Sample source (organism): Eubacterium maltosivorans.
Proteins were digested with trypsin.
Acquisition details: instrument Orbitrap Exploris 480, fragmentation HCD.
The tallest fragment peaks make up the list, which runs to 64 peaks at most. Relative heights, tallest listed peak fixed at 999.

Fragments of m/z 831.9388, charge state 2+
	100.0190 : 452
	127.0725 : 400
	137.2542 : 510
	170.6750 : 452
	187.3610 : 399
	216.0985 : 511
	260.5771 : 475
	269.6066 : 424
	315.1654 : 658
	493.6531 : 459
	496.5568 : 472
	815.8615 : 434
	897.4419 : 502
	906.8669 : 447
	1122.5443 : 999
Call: TNVLIQFNLAEEGSK
Probability correct: 60%
Other contenders: something else - 40%
Precursor neutral mass: 1661.863 Da
Peak labels: 216.0985 is b2, 315.1654 is b3, 1122.5443 is y10